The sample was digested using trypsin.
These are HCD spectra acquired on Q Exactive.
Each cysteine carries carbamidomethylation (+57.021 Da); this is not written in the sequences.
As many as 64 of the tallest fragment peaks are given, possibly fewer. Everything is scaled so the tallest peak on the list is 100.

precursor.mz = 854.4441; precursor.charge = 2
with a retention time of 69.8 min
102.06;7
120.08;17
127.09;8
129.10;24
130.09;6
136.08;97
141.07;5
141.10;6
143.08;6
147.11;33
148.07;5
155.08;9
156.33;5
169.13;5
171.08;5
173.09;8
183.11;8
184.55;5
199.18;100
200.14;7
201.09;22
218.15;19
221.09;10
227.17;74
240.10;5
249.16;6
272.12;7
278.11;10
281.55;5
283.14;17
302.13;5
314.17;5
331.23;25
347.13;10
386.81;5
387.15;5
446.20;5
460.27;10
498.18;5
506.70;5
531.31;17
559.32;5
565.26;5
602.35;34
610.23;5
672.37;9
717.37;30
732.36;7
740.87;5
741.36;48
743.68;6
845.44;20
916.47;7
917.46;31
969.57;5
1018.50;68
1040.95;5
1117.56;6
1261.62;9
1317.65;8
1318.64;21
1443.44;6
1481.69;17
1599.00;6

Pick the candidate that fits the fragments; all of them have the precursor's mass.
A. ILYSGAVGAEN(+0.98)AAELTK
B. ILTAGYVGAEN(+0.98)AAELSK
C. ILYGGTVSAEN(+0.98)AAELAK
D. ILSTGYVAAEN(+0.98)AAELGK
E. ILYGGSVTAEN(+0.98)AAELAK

ILYGGSVTAEN(+0.98)AAELAK (E). The number of matched b and y ions is 5 for A, 4 for B, 13 for C, 4 for D and 15 for E.

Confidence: 0.98
Marked peaks: 102.06 [E immonium]; 129.10 [y1-H2O]; 130.09 [y1-NH3]; 136.08 [Y immonium]; 143.08 [int. AA]; 147.11 [y1]; 155.08 [int. TA-H2O]; 173.09 [int. TA]; 199.18 [a2]; 200.14 [y2-H2O]; 201.09 [int. AE]; 218.15 [y2]; 221.09 [int. YG]; 227.17 [b2]; 272.12 [int. AAE]; 278.11 [int. YGG]; 302.13 [int. TAE]; 314.17 [int. AEL]; 331.23 [y3]; 387.15 [int. AEN(+0.98)A]; 460.27 [y4]; 531.31 [y5]; 602.35 [y6]; 672.37 [b7-H2O]; 717.37 [y7]; 741.36 [y15++]; 845.44 [precursor-H2O++]; 917.46 [y9]; 1018.50 [y10]; 1117.56 [y11]; 1261.62 [y13]; 1318.64 [y14]; 1481.69 [y15]